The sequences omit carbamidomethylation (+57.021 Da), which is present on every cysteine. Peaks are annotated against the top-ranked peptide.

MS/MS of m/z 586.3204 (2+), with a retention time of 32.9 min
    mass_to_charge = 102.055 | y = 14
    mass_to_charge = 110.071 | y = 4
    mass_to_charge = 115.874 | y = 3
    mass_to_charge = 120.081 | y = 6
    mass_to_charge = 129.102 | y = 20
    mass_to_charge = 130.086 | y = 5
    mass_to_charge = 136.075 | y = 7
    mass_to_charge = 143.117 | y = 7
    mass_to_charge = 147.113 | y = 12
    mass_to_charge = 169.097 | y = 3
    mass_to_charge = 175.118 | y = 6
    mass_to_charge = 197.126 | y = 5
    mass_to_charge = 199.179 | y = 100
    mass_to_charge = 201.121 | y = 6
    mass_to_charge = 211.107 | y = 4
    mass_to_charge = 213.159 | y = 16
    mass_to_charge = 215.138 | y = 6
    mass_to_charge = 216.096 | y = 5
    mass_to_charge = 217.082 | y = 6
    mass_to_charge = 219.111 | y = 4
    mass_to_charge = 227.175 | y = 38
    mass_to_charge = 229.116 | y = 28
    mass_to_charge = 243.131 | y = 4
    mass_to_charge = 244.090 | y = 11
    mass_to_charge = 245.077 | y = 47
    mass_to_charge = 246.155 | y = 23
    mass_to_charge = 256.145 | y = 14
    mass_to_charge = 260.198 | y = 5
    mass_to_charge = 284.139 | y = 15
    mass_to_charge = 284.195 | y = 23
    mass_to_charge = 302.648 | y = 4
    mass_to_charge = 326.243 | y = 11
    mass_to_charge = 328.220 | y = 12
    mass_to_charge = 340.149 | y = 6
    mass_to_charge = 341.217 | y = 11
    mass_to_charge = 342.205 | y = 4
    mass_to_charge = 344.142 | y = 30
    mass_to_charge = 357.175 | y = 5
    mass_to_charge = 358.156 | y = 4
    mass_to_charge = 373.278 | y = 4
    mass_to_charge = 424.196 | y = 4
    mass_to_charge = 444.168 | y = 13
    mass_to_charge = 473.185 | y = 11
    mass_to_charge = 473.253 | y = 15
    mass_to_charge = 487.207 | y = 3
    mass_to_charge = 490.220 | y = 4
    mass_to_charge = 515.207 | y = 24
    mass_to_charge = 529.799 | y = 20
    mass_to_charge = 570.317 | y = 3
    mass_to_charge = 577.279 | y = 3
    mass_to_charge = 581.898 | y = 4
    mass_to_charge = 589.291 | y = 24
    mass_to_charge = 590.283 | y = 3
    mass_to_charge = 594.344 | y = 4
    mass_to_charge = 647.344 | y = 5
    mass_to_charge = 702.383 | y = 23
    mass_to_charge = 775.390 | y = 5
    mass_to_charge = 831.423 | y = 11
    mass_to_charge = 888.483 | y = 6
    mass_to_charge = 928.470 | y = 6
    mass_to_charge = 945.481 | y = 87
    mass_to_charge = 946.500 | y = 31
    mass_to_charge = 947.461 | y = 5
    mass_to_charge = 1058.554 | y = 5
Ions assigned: 175.12 = y1, 246.16 = y2, 490.22 = y4, 589.29 = y5, 702.38 = y6, 831.42 = y7, 945.48 = y8, 1058.55 = y9, 227.18 = b2, 341.22 = b3, 199.18 = a2, 344.14 = int VEN(+0.98), 357.18 = int LNE, 102.06 = Imm-E
Candidate peptides:
#1 LLNEIVEN(+0.98)AR, 0.98
PTMs: deamidation on N8 | Calculated monoisotopic mass: 1170.6245 Da | Precursor error: +1.5 ppm | Backbone bonds with an ion: 8 of 9 | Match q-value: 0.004 | Precursor neutral mass: 1170.626 Da | Order not fixed by the main ion series: E7-N8

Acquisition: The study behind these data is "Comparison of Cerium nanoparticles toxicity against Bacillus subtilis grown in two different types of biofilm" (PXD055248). The sample analysed here came from Bacillus subtilis. The study compares the proteome of Bacillus subtilis grown in two biofilm modes, pellicle biofilm and swarming, and the bacterial response to cerium oxide and SiO2 nanoparticles at high and low concentrations in each mode. Shotgun proteomics was used to find differences linked to growth mode, such as sporulation, and to nanoparticle exposure, such as iron homeostasis. Experimental condition: strain: NCIB3610. The protease here was trypsin. MS used: Q Exactive.